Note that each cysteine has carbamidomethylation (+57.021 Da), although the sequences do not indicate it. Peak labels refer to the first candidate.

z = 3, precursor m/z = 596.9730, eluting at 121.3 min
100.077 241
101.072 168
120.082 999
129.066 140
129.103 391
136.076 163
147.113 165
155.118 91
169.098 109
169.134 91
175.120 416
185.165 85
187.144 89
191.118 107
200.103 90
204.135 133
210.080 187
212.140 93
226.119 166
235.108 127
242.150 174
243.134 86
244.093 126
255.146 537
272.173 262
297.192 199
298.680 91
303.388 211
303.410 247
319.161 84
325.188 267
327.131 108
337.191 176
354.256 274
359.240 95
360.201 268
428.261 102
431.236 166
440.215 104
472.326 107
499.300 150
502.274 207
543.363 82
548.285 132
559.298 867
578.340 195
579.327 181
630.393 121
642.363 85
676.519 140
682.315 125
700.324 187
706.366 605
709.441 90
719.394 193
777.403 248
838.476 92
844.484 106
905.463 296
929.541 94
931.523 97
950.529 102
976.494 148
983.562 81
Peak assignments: Q immonium at 101.072 | F immonium at 120.082 | y1 at 175.120 | internal AGA at 200.103 | internal LAG at 242.150 | b2 at 244.093 | b3-H2O at 327.131 | y3 at 360.201 | y4 at 431.236 | b4-H2O at 440.215 | y5 at 502.274 | y6 at 559.298 | b6-H2O at 682.315 | b6 at 700.324 | y7 at 706.366 | y8 at 777.403 | y10 at 905.463 | y11 at 976.494
Interpretation: ENTLNQLAGAAFGAAGQR
Confidence: 0.99
Molecular formula: C75H121N25O26; Error: +3.2 ppm; Matched intensity: 43%; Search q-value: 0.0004; Observed mass: 1787.897 Da; Stretches of unproven order: E1-N2, T3-Q6, G9-A10, G16-Q17

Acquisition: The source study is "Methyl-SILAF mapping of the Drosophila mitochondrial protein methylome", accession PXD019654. The sample originates from Drosophila melanogaster. Enzymatic digestion was performed using trypsin. The data were collected using HCD fragmentation.